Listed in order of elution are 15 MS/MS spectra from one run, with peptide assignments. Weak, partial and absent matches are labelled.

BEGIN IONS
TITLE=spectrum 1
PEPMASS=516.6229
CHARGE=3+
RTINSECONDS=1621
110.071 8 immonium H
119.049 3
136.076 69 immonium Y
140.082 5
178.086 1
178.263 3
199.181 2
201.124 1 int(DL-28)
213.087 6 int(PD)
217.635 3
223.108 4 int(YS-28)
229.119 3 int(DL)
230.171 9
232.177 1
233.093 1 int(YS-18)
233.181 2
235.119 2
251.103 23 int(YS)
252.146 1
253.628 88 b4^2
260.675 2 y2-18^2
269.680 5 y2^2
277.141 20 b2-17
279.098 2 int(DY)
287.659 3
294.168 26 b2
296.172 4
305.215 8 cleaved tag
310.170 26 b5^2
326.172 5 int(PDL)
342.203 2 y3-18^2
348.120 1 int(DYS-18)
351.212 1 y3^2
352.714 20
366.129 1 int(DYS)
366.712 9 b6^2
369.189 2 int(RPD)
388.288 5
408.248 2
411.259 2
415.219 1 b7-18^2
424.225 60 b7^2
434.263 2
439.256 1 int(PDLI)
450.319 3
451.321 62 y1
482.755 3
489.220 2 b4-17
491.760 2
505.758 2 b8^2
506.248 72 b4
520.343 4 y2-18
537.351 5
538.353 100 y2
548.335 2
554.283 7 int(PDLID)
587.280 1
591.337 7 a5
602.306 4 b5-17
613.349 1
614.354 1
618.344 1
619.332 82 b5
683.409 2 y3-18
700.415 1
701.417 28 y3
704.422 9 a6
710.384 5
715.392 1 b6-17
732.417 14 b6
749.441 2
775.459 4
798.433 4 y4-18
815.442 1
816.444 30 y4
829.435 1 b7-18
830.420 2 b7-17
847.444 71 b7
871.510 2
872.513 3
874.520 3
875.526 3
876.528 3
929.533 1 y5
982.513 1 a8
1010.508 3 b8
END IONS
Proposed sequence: HRPDLIDYSK[+304.2071] [99%]
Precursor mass error: +2.6 ppm; Bond coverage: 7 of 9; Protein: Alpha-actinin-2 (Actn2, Q9JI91)

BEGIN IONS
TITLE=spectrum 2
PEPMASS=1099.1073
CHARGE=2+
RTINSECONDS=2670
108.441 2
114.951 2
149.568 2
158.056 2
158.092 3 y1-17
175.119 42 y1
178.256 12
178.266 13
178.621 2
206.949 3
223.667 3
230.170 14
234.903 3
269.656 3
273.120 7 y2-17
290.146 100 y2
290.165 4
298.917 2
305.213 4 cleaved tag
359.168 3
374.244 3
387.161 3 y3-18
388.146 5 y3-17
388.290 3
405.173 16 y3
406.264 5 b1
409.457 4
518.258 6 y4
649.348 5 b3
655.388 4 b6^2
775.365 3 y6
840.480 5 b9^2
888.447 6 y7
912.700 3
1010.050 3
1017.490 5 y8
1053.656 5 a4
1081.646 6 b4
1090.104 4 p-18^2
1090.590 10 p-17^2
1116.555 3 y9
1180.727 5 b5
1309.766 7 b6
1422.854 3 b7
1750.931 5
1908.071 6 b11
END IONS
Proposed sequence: [+304.2071]-TNEK[+304.2071]VELQELN[+0.9840]DR [99%]
Precursor mass error: +5.3 ppm; Bond coverage: 10 of 12

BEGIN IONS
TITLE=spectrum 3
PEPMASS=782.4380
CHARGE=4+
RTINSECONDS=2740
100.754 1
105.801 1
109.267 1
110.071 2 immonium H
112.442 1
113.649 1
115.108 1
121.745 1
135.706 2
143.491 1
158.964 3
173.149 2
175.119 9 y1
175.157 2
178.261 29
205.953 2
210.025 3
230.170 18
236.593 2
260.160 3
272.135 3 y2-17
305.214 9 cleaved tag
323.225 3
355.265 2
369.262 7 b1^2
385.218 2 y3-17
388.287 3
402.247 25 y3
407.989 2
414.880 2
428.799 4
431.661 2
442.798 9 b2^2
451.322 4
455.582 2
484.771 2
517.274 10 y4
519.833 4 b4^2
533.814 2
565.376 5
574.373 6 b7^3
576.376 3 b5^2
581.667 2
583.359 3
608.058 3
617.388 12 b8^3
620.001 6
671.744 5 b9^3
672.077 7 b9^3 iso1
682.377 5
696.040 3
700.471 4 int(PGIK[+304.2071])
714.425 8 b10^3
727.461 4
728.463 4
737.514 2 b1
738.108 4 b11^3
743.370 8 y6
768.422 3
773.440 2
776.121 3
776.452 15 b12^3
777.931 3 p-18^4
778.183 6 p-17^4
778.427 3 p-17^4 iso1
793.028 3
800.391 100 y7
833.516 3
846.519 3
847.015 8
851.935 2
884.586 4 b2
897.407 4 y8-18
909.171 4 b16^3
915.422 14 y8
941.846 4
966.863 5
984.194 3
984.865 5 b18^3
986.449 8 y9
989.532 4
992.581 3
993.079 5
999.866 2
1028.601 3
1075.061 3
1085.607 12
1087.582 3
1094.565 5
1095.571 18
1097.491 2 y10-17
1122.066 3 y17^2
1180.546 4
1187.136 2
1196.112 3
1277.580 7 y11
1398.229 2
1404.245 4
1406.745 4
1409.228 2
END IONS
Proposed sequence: [+304.2071]-K[+304.2071]FPGIK[+304.2071]HEYQAN[+0.9840]GPEDLNR [99%]
Precursor mass error: +4.8 ppm; Bond coverage: 14 of 18; Protein: Destrin (Dstn, Q9R0P5)

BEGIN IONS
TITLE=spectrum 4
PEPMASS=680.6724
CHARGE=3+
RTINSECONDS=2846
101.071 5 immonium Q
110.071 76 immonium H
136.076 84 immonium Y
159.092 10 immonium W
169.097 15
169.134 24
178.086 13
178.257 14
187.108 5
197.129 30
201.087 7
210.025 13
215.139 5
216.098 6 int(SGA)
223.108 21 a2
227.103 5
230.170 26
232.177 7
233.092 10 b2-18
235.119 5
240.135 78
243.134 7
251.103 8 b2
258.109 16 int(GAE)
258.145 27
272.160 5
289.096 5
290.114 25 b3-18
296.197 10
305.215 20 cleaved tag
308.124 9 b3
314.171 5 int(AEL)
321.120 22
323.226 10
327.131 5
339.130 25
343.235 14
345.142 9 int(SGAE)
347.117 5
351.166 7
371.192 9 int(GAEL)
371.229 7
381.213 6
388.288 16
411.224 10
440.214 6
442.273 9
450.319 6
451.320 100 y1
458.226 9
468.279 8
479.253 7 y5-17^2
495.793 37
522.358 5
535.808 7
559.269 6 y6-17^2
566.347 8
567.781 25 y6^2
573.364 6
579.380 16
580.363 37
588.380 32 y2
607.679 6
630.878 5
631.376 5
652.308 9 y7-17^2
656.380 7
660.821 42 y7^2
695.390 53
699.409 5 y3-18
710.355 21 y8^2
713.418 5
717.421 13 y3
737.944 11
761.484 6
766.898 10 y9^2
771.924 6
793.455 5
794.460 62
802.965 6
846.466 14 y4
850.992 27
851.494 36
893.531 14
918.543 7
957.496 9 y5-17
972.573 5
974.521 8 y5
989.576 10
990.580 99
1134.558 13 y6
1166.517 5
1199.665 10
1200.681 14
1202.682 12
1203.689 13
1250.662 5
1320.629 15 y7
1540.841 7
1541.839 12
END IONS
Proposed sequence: YSGAELVWC[+57.0215]QEEHK[+304.2071] [90%]
Precursor mass error: +10.3 ppm; Bond coverage: 11 of 13; Protein: 2-oxoglutarate dehydrogenase-like, mitochondrial (Ogdhl, E9Q7L0)

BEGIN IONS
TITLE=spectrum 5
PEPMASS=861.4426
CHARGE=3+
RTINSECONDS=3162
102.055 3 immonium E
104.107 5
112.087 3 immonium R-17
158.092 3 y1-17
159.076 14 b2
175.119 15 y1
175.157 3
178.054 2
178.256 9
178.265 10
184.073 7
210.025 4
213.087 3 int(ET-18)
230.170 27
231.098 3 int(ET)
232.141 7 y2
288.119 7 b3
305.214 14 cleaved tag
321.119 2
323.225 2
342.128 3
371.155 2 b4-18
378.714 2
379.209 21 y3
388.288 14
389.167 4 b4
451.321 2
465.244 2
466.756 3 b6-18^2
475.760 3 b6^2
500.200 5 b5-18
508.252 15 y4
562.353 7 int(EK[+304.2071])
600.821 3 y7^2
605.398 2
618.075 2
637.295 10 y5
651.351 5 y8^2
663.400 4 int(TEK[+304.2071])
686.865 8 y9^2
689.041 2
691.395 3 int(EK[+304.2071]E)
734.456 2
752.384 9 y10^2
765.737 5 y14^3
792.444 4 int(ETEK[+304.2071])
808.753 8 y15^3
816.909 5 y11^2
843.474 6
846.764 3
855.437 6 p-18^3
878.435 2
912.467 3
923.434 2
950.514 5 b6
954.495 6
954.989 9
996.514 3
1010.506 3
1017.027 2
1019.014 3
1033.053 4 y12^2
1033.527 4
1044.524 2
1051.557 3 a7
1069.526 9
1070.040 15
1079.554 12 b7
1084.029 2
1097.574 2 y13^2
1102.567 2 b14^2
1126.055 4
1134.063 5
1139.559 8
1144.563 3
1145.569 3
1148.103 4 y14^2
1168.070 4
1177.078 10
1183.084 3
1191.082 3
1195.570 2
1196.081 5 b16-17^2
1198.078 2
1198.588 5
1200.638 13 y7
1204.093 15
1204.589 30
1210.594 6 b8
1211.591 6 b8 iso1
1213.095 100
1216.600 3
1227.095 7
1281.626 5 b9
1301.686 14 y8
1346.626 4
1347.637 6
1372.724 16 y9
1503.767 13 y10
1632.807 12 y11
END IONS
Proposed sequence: SAETEK[+304.2071]EMATMK[+304.2071]EEFGR [99%]
Precursor mass error: +1.8 ppm; Bond coverage: 14 of 16; Protein: Myosin-7 (Myh7, Q91Z83)

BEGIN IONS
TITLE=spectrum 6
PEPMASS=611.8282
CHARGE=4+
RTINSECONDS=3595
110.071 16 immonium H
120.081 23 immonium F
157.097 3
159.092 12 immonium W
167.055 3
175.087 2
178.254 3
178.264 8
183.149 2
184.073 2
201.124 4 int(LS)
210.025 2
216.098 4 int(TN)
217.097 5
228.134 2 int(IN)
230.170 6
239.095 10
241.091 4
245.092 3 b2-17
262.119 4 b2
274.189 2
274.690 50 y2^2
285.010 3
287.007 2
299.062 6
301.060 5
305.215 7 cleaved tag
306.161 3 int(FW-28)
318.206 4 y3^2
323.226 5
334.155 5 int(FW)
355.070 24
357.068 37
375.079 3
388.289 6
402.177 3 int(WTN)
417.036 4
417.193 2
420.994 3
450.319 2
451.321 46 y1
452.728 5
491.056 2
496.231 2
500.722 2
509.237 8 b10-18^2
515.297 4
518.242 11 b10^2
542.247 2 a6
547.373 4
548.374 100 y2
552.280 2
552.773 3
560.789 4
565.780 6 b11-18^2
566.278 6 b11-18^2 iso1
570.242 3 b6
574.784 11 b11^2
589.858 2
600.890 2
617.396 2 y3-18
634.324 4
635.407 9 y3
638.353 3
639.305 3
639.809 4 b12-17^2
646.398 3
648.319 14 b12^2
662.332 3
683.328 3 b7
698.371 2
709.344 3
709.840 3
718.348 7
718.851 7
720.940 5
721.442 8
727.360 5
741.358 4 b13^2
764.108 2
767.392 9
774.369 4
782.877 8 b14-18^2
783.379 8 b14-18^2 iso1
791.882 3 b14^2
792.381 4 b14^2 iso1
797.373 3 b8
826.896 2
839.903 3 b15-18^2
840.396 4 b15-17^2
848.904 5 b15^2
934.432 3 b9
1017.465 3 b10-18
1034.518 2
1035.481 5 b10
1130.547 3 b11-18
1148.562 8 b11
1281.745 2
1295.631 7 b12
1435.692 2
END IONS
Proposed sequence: FNGGGHINHTIFWTNLSPK[+304.2071] [99%]
Precursor mass error: +4.7 ppm; Bond coverage: 14 of 18; Protein: Superoxide dismutase [Mn], mitochondrial (Sod2, P09671)

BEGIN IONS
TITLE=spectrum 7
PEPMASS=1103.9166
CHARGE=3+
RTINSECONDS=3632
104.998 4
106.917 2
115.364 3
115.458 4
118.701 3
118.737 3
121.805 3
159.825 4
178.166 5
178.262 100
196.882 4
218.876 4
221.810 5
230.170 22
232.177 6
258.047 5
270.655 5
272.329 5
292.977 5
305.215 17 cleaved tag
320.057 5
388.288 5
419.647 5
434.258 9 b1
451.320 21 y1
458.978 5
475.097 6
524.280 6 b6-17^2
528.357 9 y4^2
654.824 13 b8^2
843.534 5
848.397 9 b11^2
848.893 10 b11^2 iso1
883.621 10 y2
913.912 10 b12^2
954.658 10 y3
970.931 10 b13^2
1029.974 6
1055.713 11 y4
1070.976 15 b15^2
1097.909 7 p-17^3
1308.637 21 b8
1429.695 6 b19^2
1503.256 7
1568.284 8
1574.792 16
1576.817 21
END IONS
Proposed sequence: [+304.2071]-EMTERLEDEEEMNAELTAK[+304.2071]K[+304.2071] at M+1 [99%]
Bond coverage: 10 of 19

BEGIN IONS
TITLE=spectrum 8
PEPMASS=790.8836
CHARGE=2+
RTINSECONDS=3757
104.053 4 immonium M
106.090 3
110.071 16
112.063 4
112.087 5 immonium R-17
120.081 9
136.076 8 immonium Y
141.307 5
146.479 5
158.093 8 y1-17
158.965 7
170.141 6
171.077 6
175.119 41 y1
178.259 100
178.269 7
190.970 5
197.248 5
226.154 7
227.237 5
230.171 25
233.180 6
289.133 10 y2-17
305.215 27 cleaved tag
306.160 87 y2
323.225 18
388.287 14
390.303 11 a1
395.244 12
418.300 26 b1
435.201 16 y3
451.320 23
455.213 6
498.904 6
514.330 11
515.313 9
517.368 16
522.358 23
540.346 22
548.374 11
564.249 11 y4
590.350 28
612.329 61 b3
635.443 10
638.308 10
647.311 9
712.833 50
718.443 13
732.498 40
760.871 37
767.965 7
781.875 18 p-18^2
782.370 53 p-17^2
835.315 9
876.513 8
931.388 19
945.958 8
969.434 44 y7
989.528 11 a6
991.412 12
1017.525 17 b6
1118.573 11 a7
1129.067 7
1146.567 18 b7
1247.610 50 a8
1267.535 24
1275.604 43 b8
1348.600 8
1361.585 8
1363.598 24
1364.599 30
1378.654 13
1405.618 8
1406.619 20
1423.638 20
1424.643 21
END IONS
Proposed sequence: [+304.2071]-LGDLYEEEMR and a sodium ion in place of a proton (+21.982 Da), position not fixed by the fragments [90%]
Protein: Vimentin (Vim, P20152)

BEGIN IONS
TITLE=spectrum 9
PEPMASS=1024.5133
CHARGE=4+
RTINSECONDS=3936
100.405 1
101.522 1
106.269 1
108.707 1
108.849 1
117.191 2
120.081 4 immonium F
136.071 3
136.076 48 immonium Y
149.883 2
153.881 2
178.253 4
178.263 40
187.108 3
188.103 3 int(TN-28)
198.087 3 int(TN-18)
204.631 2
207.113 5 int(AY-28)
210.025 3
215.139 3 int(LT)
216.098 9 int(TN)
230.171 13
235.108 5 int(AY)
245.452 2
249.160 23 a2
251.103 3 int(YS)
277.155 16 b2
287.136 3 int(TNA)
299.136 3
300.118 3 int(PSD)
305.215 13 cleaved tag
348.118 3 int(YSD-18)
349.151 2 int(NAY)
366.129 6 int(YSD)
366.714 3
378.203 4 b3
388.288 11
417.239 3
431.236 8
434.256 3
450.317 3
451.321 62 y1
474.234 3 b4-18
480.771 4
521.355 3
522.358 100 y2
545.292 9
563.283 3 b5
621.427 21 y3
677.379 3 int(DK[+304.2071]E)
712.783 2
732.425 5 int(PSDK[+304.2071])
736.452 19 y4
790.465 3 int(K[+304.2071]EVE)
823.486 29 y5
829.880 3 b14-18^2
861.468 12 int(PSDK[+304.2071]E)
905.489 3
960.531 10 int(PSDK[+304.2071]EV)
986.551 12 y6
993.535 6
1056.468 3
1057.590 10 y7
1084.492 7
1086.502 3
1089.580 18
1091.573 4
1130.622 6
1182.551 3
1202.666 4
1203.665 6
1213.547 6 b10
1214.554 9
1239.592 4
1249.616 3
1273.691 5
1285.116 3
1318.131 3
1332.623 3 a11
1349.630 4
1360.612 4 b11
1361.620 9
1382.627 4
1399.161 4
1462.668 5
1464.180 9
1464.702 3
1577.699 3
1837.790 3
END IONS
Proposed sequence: YLTNAYSRDEFTNTC[+57.0215]PSDK[+304.2071]EVEIAYSDVAK[+304.2071] [90%]
Precursor mass error: +4.0 ppm; Bond coverage: 12 of 29; Protein: Chloride intracellular channel protein 4 (Clic4, Q9QYB1)

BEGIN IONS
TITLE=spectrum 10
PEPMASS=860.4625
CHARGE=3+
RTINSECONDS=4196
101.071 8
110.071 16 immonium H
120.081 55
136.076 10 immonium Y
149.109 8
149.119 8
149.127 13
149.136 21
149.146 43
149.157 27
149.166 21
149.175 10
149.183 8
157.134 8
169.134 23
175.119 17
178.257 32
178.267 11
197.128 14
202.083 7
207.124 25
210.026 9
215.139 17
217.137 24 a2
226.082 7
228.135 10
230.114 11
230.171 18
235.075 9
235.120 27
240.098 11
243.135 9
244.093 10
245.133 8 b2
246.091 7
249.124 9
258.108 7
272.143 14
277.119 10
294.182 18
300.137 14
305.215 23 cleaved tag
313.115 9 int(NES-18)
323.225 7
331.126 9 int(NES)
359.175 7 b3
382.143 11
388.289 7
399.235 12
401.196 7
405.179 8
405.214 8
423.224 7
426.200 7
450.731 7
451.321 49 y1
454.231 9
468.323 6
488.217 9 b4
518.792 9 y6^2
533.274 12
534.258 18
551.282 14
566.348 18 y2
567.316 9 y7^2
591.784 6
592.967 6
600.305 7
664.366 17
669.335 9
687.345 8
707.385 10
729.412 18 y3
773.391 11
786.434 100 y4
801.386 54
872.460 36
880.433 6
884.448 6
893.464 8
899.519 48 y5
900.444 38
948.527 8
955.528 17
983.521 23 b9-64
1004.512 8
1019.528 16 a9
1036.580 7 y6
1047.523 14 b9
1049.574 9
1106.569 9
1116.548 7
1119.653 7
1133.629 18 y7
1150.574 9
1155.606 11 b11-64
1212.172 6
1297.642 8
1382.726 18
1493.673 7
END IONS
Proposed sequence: LMNESLM[+15.9949]LVTALNPHIGYDK[+304.2071] [99%]
Precursor mass error: +7.6 ppm; Bond coverage: 11 of 19

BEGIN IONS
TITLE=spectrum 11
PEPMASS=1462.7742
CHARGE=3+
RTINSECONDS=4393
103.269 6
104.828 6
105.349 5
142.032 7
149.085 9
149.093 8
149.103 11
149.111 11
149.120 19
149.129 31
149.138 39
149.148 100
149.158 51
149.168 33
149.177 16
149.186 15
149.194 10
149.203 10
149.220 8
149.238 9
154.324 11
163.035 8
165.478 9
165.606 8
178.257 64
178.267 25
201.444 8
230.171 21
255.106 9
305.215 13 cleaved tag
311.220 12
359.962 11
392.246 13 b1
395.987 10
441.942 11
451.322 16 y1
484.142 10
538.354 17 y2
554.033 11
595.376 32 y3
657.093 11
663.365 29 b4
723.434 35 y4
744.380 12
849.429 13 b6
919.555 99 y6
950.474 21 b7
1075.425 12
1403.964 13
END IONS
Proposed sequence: [+304.2071]-SVGDGETVEFDVVEGEK[+304.2071]GAEAANVTGPGGVPVQGSK[+304.2071] at M+1 [85%]
Bond coverage: 9 of 35; Protein: Y-box-binding protein 1 (Ybx1, P62960)

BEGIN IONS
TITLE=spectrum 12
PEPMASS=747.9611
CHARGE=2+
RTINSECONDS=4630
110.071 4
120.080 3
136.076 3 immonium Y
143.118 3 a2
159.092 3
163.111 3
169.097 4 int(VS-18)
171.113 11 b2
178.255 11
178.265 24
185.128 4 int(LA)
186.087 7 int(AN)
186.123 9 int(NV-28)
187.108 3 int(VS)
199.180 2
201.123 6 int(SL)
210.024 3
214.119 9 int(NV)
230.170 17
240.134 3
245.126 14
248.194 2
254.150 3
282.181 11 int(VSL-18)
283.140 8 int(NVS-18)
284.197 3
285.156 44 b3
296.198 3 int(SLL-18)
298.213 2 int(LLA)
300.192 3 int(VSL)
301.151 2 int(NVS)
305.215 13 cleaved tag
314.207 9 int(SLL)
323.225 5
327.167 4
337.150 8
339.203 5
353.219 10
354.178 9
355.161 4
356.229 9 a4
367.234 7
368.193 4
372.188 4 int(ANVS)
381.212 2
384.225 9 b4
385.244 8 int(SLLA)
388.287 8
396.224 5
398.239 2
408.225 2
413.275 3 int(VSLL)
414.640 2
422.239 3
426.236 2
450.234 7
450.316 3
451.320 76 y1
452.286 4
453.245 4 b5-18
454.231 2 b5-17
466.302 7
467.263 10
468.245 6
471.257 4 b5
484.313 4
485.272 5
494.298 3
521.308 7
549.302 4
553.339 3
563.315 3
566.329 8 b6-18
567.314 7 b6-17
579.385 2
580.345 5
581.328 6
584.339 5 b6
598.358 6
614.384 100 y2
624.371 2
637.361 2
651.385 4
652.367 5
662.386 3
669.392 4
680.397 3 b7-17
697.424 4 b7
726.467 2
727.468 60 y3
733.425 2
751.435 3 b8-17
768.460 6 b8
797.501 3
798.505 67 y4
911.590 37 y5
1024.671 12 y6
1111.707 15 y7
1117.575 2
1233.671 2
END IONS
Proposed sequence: VANVSLLALYK[+304.2071] [90%]
Precursor mass error: -4.4 ppm; Bond coverage: 9 of 10; Protein: Small ribosomal subunit protein uS12 (Rps23, P62267)

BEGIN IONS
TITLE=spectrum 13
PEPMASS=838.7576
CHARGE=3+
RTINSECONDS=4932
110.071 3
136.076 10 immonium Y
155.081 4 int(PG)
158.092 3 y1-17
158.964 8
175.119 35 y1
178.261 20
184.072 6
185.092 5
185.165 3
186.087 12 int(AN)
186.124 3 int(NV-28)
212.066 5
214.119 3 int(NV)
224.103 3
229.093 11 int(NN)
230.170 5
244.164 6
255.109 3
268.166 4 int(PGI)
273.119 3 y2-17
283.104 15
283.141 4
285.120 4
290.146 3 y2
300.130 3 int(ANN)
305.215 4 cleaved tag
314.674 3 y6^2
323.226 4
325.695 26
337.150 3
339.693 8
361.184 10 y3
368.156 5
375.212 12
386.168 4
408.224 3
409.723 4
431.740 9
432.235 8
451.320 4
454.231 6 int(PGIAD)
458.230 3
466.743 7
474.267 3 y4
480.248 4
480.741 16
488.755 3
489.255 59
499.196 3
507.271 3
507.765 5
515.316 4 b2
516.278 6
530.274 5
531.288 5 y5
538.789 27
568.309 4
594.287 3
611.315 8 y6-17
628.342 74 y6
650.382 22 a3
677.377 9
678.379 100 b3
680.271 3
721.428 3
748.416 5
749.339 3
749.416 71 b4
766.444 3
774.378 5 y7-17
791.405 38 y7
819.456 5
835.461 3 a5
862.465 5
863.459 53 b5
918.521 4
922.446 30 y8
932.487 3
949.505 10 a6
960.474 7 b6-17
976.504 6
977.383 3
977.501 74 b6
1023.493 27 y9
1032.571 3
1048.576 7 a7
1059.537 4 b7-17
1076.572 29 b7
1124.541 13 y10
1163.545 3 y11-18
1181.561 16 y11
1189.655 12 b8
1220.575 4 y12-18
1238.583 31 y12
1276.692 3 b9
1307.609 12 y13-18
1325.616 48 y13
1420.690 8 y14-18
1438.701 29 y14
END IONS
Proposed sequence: [+304.2071]-D[-18.0106]LYANNVLSGGTTMYPGIADR [90%]
Precursor mass error: -1.4 ppm; Bond coverage: 19 of 20

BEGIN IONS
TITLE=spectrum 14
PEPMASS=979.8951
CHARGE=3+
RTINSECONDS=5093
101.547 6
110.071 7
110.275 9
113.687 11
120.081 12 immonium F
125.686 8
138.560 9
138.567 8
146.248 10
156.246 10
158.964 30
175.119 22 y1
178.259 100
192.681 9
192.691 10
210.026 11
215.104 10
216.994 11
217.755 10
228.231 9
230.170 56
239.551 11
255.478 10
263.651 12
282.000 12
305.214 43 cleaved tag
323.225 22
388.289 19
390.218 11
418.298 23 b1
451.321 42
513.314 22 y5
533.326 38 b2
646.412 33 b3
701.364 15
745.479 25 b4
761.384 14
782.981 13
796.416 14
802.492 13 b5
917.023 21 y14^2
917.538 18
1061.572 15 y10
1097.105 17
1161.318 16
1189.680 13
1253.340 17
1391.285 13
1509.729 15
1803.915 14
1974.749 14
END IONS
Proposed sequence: [+304.2071]-LDLVGSSQPIK[+304.2071]ESNSLFPAGIR at M+1 [70%]; [+304.2071]-LDLVGSSQ[+0.9840]PIK[+304.2071]ESNSLFPAGIR [15%]
A deamidated peptide is hard to tell from a heavier isotope of the unmodified one.
Protein: Ubiquitin carboxyl-terminal hydrolase 24 (Usp24, B1AY13)

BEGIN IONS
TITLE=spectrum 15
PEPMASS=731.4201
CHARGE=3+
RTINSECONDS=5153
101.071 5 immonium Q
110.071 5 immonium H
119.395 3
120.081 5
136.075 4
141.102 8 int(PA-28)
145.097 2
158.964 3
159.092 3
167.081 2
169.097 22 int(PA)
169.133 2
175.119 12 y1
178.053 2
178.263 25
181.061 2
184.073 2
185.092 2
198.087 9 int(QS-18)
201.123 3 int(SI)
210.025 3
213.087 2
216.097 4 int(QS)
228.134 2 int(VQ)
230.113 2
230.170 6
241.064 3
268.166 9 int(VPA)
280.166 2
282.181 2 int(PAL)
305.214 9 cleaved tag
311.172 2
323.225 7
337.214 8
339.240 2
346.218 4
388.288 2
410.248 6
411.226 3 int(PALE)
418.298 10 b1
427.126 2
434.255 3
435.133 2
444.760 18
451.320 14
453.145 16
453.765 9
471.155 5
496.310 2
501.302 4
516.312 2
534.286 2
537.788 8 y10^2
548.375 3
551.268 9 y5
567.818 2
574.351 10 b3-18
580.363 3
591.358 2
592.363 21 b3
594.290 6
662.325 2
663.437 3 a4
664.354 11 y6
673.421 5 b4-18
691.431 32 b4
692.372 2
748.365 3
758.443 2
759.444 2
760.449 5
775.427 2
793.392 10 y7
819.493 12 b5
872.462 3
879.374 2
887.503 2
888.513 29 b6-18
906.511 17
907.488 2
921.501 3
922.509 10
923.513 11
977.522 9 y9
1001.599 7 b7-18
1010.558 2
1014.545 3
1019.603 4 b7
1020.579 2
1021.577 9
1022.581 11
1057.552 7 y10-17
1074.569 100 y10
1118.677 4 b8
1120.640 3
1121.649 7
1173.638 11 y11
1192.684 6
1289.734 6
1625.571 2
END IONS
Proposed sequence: [+304.2071]-ISSVQSIVPALEIAN[-17.0265]AHR [70%]

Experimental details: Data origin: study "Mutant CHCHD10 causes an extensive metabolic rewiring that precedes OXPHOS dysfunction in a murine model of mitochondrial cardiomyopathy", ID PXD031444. Source organism: Mus musculus. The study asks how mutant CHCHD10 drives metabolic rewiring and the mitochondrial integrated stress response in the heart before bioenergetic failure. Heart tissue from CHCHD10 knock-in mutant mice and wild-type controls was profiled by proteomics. Conditions of this sample: material: heart. The digesting enzyme was trypsin. Spectra from Orbitrap Fusion Lumos, fragmentation method HCD.